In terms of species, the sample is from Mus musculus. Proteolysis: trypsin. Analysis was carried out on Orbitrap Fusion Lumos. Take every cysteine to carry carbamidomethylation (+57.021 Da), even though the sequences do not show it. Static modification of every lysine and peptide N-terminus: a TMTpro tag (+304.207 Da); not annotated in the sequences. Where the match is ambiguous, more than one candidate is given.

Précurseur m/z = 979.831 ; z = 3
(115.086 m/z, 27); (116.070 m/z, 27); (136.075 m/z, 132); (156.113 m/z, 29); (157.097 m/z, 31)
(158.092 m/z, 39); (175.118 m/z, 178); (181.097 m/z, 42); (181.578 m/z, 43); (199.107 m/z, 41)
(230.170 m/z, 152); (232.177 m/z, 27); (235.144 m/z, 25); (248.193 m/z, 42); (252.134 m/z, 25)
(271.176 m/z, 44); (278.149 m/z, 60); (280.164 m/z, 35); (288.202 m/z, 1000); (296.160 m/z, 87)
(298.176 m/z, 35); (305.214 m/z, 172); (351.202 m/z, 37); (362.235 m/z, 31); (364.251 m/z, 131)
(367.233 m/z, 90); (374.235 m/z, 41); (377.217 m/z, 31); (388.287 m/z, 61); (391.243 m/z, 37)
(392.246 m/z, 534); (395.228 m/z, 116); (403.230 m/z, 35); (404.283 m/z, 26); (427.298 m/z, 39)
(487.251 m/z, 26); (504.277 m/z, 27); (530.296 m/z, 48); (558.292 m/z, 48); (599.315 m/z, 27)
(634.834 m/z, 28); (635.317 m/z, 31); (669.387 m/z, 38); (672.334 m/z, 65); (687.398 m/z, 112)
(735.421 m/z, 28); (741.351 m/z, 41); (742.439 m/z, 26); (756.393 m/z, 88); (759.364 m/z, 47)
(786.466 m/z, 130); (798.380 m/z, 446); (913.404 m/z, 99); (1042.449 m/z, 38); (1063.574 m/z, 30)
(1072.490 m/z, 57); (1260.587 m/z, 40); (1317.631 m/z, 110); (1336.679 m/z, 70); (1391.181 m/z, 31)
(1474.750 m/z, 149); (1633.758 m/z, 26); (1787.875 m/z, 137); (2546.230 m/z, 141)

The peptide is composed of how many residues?
Residues: 20.

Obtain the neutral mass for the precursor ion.
2936.471 Da, obtained as 3 × (m/z − 1.00728).

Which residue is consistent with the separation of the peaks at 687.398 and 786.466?
That is a gap of 99.068, so it matches valine (V) (residue mass 99.068).

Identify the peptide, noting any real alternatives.
#1 SPPTVYNSPTDKEDYMTDLR, very high, 99%

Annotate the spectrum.
175.12 y1
288.20 y2
403.23 y3
504.28 y4
635.32 y5
798.38 y6
913.40 y7
1042.45 y8
1474.75 y9
1787.88 y12
2546.23 y19
392.25 b1
687.40 b4
786.47 b5
1063.57 b7
158.09 y1-NH3
271.18 y2-NH3
487.25 y4-NH3
669.39 b4-H2O
364.25 a1
181.10 PT-H2O internal
199.11 PT internal
278.15 PPT-H2O internal
280.16 PTV-H2O internal
296.16 PPT internal
298.18 PTV internal
395.23 PPTV internal
558.29 PPTVY internal
672.33 PPTVYN internal
136.08 immonium Y
305.21 tag ion